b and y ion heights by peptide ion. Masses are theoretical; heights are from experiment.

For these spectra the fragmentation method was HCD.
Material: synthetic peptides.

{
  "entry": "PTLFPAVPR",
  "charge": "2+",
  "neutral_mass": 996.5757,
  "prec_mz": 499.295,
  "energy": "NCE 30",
  "msms": [[175.119,2,"y_1"],[199.108,18,"b_2"],[270.169,7,"y_5^2+"],[272.172,4,"y_2"],[312.192,20,"b_3"],[343.703,3,"y_6^2+"],[371.240,2,"y_3"],[442.277,4,"y_4"],[459.260,7,"b_4"],[539.330,100,"y_5"],[686.398,38,"y_6"],[799.482,36,"y_7"],[900.530,25,"y_8"]]
}

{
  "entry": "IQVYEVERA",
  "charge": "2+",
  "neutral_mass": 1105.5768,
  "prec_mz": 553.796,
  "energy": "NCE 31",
  "msms": [[242.150,51,"b_2"],[246.156,5,"y_2"],[341.218,7,"b_3"],[375.199,4,"y_3"],[383.690,2,"y_6^2+"],[474.267,13,"y_4"],[603.310,16,"y_5"],[766.373,61,"y_6"],[865.441,100,"y_7"],[993.500,8,"y_8"]]
}

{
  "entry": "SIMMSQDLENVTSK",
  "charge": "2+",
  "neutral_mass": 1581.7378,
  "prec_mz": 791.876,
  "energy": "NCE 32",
  "msms": [[147.113,9,"y_1"],[201.123,100,"b_2"],[234.145,19,"y_2"],[332.164,55,"b_3"],[335.193,38,"y_3"],[434.261,12,"y_4"],[463.204,3,"b_4"],[517.262,1,"y_9^2+"],[548.304,27,"y_5"],[550.236,2,"b_5"],[560.778,3,"y_10^2+"],[626.298,2,"y_11^2+"],[677.346,25,"y_6"],[691.818,1,"y_12^2+"],[790.430,22,"y_7"],[793.322,1,"b_7"],[905.457,34,"y_8"],[1033.516,16,"y_9"],[1120.548,69,"y_10"],[1251.589,31,"y_11"],[1382.629,19,"y_12"]]
}

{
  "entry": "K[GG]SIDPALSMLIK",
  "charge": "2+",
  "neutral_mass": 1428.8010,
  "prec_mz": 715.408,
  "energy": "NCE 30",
  "msms": [[147.113,19,"y_1"],[260.197,13,"y_2"],[330.177,22,"b_2"],[373.281,8,"y_3"],[436.767,3,"y_8^2+"],[443.261,32,"b_3"],[463.751,5,"b_8^2+"],[504.321,3,"y_4"],[558.288,39,"b_4"],[585.813,4,"b_10^2+"],[591.353,15,"y_5"],[704.438,7,"y_6"],[775.475,3,"y_7"],[839.462,7,"b_7"],[872.527,100,"y_8"],[926.494,5,"b_8"],[987.554,58,"y_9"],[1057.535,7,"b_9"],[1100.638,47,"y_10"],[1170.619,12,"b_10"],[1187.670,35,"y_11"],[1283.703,5,"b_11"]]
}

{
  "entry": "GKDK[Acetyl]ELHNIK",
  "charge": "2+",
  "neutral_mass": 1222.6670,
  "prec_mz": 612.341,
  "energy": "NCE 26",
  "msms": [[147.113,43,"y_1"],[186.124,42,"b_2"],[260.197,20,"y_2"],[301.151,25,"b_3"],[374.240,43,"y_3"],[425.725,16,"b_7^2+"],[471.256,13,"b_4"],[482.746,100,"b_8^2+"],[511.299,38,"y_4"],[519.783,50,"y_8^2+"],[539.288,89,"b_9^2+"],[583.830,25,"y_9^2+"],[600.299,25,"b_5"],[624.383,29,"y_5"],[713.383,20,"b_6"],[753.425,30,"y_6"],[850.442,43,"b_7"],[923.531,39,"y_7"],[964.485,27,"b_8"],[1038.558,74,"y_8"],[1077.569,46,"b_9"]]
}

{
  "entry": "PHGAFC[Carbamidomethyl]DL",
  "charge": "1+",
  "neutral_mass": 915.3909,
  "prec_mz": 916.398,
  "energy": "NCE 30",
  "msms": [[235.119,100,"b_2"],[292.140,32,"b_3"],[363.178,51,"b_4"],[407.159,23,"y_3"],[510.246,36,"b_5"],[670.277,14,"b_6"],[682.286,9,"y_6"],[785.304,27,"b_7"],[819.345,62,"y_7"]]
}

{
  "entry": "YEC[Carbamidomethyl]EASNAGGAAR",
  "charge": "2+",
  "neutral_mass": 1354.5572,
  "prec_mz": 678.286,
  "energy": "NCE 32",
  "msms": [[175.119,8,"y_1"],[246.156,5,"y_2"],[293.113,39,"b_2"],[317.193,3,"y_3"],[374.215,10,"y_4"],[431.236,38,"y_5"],[453.144,21,"b_3"],[502.273,27,"y_6"],[532.233,15,"y_11^2+"],[582.186,7,"b_4"],[616.316,36,"y_7"],[703.348,94,"y_8"],[774.385,100,"y_9"],[903.428,62,"y_10"],[1063.458,93,"y_11"],[1192.501,9,"y_12"]]
}

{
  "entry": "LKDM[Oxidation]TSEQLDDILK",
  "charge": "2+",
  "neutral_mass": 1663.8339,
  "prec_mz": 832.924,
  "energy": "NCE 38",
  "msms": [[147.113,100,"y_1"],[242.186,47,"b_2"],[260.197,92,"y_2"],[357.213,35,"b_3"],[373.281,27,"y_3"],[475.218,6,"b_8^2+"],[488.308,38,"y_4"],[504.249,5,"b_4"],[603.335,31,"y_5"],[605.296,6,"b_5"],[692.328,6,"b_6"],[716.419,22,"y_6"],[776.382,6,"y_13^2+"],[821.371,16,"b_7"],[844.477,11,"y_7"],[949.430,18,"b_8"],[973.520,10,"y_8"],[1060.552,23,"y_9"],[1062.514,3,"b_9"],[1161.600,13,"y_10"],[1177.541,3,"b_10"],[1292.568,20,"b_11"],[1405.651,3,"b_12"],[1423.662,4,"y_12"]]
}

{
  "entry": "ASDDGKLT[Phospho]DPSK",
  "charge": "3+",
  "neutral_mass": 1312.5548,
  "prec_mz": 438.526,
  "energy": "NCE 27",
  "msms": [[147.113,16,"y_1"],[159.076,29,"b_2"],[234.145,9,"y_2"],[331.198,100,"y_3"],[446.225,10,"y_4"],[463.223,21,"y_8^2+"],[520.737,29,"y_9^2+"],[578.250,42,"y_10^2+"],[621.766,44,"y_11^2+"],[740.323,3,"y_6"],[925.439,4,"y_8"],[1040.466,2,"y_9"]]
}

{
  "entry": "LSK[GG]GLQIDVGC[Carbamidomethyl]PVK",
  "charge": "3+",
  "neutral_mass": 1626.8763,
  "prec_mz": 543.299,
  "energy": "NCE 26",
  "msms": [[147.113,6,"y_1"],[201.123,8,"b_2"],[246.181,1,"y_2"],[307.187,4,"b_5^2+"],[330.181,8,"y_6^2+"],[343.234,13,"y_3"],[371.216,21,"b_6^2+"],[387.694,2,"y_7^2+"],[427.758,4,"b_7^2+"],[443.261,4,"b_3"],[444.236,6,"y_8^2+"],[485.272,14,"b_8^2+"],[500.283,5,"b_4"],[503.265,7,"y_4"],[508.266,2,"y_9^2+"],[534.806,5,"b_9^2+"],[560.286,64,"y_5"],[613.367,16,"b_5"],[659.354,46,"y_6"],[714.387,10,"y_12^2+"],[741.425,54,"b_6"],[757.903,11,"y_13^2+"],[774.381,100,"y_7"],[854.509,5,"b_7"],[887.466,42,"y_8"],[969.536,12,"b_8"],[1015.524,2,"y_9"],[1185.630,1,"y_11"]]
}